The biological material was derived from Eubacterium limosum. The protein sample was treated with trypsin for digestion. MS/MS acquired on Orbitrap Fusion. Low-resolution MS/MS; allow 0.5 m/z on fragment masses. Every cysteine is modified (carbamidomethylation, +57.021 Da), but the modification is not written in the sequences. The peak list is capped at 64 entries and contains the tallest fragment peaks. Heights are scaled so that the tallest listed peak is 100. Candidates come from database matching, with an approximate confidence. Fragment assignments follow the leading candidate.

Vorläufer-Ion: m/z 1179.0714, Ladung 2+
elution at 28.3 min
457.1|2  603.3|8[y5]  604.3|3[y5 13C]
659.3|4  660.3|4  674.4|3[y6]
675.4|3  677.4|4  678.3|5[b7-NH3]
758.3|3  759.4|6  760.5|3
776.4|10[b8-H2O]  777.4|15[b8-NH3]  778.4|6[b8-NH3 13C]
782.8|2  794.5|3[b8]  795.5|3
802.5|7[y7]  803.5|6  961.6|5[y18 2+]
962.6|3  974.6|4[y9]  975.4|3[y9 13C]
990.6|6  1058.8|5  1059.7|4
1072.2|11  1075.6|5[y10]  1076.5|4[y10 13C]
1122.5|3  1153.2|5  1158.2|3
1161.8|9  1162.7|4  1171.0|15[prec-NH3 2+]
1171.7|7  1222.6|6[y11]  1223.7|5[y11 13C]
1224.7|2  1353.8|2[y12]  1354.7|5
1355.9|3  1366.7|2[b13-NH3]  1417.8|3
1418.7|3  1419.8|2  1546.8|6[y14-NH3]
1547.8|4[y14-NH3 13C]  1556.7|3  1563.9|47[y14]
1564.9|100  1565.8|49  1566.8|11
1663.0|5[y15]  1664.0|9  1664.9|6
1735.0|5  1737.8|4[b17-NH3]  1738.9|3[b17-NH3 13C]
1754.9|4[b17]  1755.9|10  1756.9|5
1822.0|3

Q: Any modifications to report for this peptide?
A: No modification to report.

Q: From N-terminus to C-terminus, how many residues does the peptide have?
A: Residues: 22.

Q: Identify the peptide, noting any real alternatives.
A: NTYGTSAVPLMFTGDKAPETEK
Match confidence: 0.99
Could also be: nothing close

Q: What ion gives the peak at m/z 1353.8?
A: The identity of the m/z 1353.8 peak is y12: the last 12 residues (MFTGDKAPETEK), charge 1+.

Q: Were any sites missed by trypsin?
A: Uncut after K16; total 1.